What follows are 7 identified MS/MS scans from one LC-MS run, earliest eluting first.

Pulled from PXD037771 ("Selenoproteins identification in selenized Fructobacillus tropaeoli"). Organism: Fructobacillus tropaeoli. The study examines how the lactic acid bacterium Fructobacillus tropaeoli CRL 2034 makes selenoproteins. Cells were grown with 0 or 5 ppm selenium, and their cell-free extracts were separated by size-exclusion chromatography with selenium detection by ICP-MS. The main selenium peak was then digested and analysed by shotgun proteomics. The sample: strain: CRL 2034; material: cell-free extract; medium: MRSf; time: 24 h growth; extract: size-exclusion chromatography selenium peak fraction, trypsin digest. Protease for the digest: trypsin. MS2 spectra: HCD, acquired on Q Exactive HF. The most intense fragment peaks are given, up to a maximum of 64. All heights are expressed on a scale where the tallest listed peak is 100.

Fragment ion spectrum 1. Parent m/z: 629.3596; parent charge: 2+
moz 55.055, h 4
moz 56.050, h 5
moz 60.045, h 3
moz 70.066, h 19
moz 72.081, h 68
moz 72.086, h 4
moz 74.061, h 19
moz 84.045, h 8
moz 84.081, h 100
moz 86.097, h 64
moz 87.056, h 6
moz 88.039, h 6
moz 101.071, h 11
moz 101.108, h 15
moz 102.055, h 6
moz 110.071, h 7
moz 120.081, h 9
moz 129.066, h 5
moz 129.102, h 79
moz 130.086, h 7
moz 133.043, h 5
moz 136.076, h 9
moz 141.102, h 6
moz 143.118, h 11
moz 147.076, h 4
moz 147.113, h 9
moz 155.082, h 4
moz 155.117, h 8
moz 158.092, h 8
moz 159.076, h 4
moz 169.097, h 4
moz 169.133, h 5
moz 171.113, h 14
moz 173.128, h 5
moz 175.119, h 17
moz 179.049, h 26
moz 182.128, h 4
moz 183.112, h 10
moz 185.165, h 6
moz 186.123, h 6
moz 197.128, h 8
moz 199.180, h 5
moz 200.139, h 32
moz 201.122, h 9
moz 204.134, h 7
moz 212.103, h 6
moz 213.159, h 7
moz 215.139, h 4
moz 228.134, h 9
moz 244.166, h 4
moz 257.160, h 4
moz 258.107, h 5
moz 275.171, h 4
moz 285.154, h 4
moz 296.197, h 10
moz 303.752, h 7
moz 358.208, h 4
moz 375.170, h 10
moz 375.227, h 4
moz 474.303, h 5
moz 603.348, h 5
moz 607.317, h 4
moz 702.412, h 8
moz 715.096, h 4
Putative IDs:
#1 KAGEGIVEVTVR	99%
Mods: none
Calculated monoisotopic mass: 1256.7089 Da
Neutral mass: 1256.705 Da
What each peak is:
m/z 175.119: y1
m/z 474.303: y4
m/z 603.348: y5
m/z 702.412: y6
m/z 200.139: b2
m/z 257.160: b3
m/z 158.092: y1-NH3
m/z 358.208: y3-NH3
m/z 182.128: b2-H2O
m/z 183.112: b2-NH3
m/z 101.108: a1
m/z 258.107: int AGE
m/z 72.081: Imm-V
m/z 74.061: Imm-T
m/z 84.045: Imm-E-H2O
m/z 84.081: Imm-K-NH3
m/z 86.097: Imm-L/I
m/z 102.055: Imm-E

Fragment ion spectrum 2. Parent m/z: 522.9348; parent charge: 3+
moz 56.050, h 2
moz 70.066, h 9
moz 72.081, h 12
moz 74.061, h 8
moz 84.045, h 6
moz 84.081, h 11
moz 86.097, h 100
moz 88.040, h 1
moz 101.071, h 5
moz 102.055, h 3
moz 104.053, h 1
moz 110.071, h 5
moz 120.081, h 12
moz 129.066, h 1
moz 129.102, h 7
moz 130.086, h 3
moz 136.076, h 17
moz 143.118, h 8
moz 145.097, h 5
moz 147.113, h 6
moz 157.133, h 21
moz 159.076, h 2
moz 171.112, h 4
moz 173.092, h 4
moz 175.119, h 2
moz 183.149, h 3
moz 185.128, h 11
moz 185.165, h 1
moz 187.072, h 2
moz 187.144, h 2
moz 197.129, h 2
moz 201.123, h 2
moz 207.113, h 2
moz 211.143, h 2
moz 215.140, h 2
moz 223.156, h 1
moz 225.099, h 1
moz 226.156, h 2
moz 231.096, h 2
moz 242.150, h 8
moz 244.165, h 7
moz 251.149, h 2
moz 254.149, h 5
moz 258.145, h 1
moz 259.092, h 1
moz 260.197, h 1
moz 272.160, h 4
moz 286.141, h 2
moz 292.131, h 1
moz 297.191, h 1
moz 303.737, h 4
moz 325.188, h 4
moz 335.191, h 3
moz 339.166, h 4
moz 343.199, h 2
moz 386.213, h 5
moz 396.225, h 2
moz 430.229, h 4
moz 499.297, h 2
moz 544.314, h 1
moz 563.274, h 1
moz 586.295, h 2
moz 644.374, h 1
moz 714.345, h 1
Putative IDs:
#1 LAGLTAYYQNHSTK	90%
Mods: none
Calculated monoisotopic mass: 1565.7838 Da
Neutral mass: 1565.783 Da
What each peak is:
m/z 147.113: y1
m/z 74.061: y1 2+
m/z 335.191: y3
m/z 586.295: y5
m/z 714.345: y6
m/z 185.128: b2
m/z 242.150: b3
m/z 129.102: y1-H2O
m/z 130.086: y1-NH3
m/z 157.133: a2
m/z 129.066: int AG
m/z 143.118: int GL-CO
m/z 145.097: int TA-CO
m/z 171.112: int GL
m/z 173.092: int TA
m/z 187.144: int LT-CO
m/z 197.129: int LT-H2O
m/z 215.140: int LT
m/z 225.099: int HS
m/z 254.149: int GLT-H2O
m/z 272.160: int GLT
m/z 292.131: int YQ
m/z 343.199: int AGLT
m/z 84.045: Imm-Q-NH3
m/z 84.081: Imm-K-NH3
m/z 86.097: Imm-L/I
m/z 101.071: Imm-Q
m/z 110.071: Imm-H
m/z 136.076: Imm-Y

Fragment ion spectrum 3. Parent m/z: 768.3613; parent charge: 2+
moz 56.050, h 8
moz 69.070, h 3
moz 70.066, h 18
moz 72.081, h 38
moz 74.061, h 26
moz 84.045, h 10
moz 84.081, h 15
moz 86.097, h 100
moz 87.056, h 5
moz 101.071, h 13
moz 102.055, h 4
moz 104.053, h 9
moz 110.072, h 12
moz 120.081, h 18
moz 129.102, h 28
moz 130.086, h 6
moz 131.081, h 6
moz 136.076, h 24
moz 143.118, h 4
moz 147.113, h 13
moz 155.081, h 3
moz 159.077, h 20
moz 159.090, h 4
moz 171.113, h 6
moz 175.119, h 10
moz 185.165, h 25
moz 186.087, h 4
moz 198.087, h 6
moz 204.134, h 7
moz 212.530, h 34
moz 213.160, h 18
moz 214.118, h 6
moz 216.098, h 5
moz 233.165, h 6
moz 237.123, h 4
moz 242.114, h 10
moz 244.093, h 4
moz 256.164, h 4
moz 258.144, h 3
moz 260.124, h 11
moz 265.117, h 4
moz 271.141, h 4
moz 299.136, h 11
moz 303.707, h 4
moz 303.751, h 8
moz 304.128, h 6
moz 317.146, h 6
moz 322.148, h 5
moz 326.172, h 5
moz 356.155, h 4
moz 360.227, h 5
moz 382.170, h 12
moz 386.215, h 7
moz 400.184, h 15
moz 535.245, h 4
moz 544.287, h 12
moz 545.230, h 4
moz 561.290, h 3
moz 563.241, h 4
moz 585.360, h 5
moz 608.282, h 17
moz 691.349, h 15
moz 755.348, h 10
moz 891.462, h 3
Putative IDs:
#1 TGTGTYSIFGTQM(ox)R	99%
Mods: oxidation on M13
Calculated monoisotopic mass: 1534.7086 Da
Neutral mass: 1534.708 Da
What each peak is:
m/z 175.119: y1
m/z 322.148: y2
m/z 608.282: y5
m/z 755.348: y6
m/z 159.077: b2
m/z 260.124: b3
m/z 317.146: b4
m/z 386.215: y3-CH4SO
m/z 544.287: y5-CH4SO
m/z 691.349: y6-CH4SO
m/z 891.462: y8-CH4SO
m/z 242.114: b3-H2O
m/z 299.136: b4-H2O
m/z 400.184: b5-H2O
m/z 563.241: b6-H2O
m/z 74.061: a1
m/z 131.081: a2
m/z 198.087: int GTG-H2O
m/z 216.098: int GTG
m/z 237.123: int TY-CO
m/z 265.117: int TY
m/z 84.045: Imm-Q-NH3
m/z 86.097: Imm-L/I
m/z 101.071: Imm-Q
m/z 104.053: Imm-M
m/z 120.081: Imm-F
m/z 136.076: Imm-Y

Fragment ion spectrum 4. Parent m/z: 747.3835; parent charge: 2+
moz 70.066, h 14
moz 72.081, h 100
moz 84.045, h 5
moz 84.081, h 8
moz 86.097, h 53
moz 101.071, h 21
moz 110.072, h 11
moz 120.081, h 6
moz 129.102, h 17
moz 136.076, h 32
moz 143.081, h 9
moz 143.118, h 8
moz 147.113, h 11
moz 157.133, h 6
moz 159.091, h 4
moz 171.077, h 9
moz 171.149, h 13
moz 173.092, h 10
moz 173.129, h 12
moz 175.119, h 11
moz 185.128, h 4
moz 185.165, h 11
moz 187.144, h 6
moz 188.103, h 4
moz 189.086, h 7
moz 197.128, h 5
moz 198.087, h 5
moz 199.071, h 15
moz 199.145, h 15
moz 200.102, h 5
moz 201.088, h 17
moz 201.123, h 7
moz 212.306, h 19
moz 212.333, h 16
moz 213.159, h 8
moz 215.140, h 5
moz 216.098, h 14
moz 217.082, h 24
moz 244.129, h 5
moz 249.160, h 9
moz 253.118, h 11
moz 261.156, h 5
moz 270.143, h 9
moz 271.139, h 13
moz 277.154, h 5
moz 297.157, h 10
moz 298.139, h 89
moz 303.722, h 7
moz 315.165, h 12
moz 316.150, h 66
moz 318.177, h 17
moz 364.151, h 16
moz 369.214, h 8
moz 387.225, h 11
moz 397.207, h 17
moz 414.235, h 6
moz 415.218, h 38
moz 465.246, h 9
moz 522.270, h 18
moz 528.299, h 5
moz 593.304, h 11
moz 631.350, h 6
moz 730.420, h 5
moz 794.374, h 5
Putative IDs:
#1 AEYLASEVSQQLR	90%
Mods: none
Calculated monoisotopic mass: 1492.7522 Da
Neutral mass: 1492.752 Da
What each peak is:
m/z 175.119: y1
m/z 631.350: y5
m/z 730.420: y6
m/z 201.088: b2
m/z 364.151: b3
m/z 173.092: a2
m/z 297.157: int VSQ-H2O
m/z 298.139: int SEV-H2O
m/z 315.165: int VSQ
m/z 316.150: int SEV
m/z 72.081: Imm-V
m/z 84.045: Imm-E-H2O
m/z 86.097: Imm-L/I
m/z 101.071: Imm-Q
m/z 136.076: Imm-Y

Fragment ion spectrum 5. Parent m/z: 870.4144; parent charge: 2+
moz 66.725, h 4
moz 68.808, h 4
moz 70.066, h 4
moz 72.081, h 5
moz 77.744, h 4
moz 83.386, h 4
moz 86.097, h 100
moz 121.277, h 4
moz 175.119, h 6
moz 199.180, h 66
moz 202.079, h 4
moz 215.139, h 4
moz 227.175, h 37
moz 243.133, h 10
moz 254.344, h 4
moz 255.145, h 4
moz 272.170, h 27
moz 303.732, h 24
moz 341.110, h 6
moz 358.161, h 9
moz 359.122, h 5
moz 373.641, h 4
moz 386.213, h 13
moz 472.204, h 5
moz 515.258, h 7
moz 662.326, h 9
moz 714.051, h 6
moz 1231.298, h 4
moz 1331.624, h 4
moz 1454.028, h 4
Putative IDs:
#1 ILEDNSTASFFENPR	90%
Mods: none
Calculated monoisotopic mass: 1738.8162 Da
Neutral mass: 1738.814 Da
What each peak is:
m/z 175.119: y1
m/z 272.170: y2
m/z 386.213: y3
m/z 515.258: y4
m/z 662.326: y5
m/z 227.175: b2
m/z 255.145: y2-NH3
m/z 199.180: a2
m/z 215.139: int LE-CO
m/z 243.133: int LE
m/z 341.110: int EDN-H2O
m/z 358.161: int LED
m/z 359.122: int EDN
m/z 472.204: int LEDN
m/z 70.066: Imm-P
m/z 86.097: Imm-L/I

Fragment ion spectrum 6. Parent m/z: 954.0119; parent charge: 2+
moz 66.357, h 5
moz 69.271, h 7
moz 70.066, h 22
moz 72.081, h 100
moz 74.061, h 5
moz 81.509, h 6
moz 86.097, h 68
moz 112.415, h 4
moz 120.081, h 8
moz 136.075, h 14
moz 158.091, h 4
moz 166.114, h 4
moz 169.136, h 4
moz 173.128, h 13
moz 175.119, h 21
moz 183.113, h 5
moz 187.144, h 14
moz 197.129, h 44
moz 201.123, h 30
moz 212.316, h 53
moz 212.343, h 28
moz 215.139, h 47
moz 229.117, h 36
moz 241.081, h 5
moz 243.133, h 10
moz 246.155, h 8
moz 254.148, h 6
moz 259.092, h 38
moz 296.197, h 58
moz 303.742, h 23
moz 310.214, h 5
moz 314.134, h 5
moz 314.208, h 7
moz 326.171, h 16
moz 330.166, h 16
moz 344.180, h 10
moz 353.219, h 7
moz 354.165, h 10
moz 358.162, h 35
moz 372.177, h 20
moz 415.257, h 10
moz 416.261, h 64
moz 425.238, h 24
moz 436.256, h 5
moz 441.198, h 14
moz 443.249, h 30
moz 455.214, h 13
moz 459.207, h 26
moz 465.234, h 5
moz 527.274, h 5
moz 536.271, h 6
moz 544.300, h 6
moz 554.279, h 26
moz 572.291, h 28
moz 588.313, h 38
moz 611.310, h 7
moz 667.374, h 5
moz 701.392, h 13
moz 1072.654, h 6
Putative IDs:
#1 LTVEEIGTVTYIGDGIAR	99%
Mods: none
Calculated monoisotopic mass: 1906.0048 Da
Neutral mass: 1906.009 Da
What each peak is:
m/z 175.119: y1
m/z 246.155: y2
m/z 416.261: y4
m/z 588.313: y6
m/z 701.392: y7
m/z 215.139: b2
m/z 314.208: b3
m/z 443.249: b4
m/z 572.291: b5
m/z 158.091: y1-NH3
m/z 197.129: b2-H2O
m/z 296.197: b3-H2O
m/z 425.238: b4-H2O
m/z 554.279: b5-H2O
m/z 187.144: a2
m/z 415.257: a4
m/z 544.300: a5
m/z 173.128: int TV-CO
m/z 183.113: int TV-H2O
m/z 201.123: int TV
m/z 229.117: int VE
m/z 241.081: int EE-H2O
m/z 243.133: int EI
m/z 259.092: int EE
m/z 330.166: int TVE
m/z 354.165: int EEI-H2O
m/z 358.162: int VEE
m/z 372.177: int EEI
m/z 459.207: int TVEE
m/z 465.234: int TVTY
m/z 72.081: Imm-V
m/z 74.061: Imm-T
m/z 86.097: Imm-L/I
m/z 136.075: Imm-Y

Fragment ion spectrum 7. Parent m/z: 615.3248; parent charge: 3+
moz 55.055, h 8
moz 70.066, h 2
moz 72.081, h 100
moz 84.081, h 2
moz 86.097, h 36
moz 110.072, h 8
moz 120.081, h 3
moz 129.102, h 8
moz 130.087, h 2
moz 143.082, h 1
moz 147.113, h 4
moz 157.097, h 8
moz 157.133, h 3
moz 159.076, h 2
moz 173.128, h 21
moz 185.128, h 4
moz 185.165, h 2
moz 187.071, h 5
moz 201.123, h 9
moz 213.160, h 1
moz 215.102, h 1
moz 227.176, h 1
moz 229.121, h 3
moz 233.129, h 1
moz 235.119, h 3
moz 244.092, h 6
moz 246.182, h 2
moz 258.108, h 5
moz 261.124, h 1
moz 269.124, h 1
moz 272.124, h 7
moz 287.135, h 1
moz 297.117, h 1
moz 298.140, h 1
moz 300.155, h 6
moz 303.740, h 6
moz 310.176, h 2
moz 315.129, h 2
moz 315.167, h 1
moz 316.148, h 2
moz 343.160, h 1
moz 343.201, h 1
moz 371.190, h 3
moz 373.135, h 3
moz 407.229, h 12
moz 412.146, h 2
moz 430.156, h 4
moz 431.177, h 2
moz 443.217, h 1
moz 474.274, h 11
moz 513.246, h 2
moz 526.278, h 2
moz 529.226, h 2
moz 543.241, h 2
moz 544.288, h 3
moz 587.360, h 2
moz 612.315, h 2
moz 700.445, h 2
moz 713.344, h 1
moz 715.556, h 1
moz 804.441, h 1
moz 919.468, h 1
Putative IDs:
#1 VGDAADIALVDFIHPYK	99%
Mods: none
Calculated monoisotopic mass: 1842.9516 Da
Neutral mass: 1842.953 Da
What each peak is:
m/z 147.113: y1
m/z 310.176: y2
m/z 407.229: y3
m/z 544.288: y4
m/z 804.441: y6
m/z 919.468: y7
m/z 157.097: b2
m/z 272.124: b3
m/z 343.160: b4
m/z 529.226: b6
m/z 713.344: b8
m/z 130.087: y1-NH3
m/z 526.278: y4-H2O
m/z 129.102: a2
m/z 315.167: a4
m/z 143.082: int AA
m/z 157.133: int IA-CO
m/z 159.076: int DA-CO
m/z 185.128: int IA
m/z 185.165: int LV-CO
m/z 187.071: int DA
m/z 213.160: int LV
m/z 215.102: int VD
m/z 229.121: int DI
m/z 233.129: int PY-CO
m/z 235.119: int HP
m/z 244.092: int GDA
m/z 258.108: int DAA
m/z 261.124: int PY
m/z 300.155: int ADI
m/z 315.129: int GDAA
m/z 371.190: int AADI
m/z 373.135: int DAAD
m/z 513.246: int DFIH
m/z 70.066: Imm-P
m/z 72.081: Imm-V
m/z 84.081: Imm-K-NH3
m/z 86.097: Imm-L/I
m/z 110.072: Imm-H
m/z 120.081: Imm-F
Another precursor seems to contribute: SLDDVLLPMVK (2+, m/z 615.34): b2 201.123, y2 246.182, b3 316.148, b4 431.177, y4 474.274, y5 587.360, y6 700.445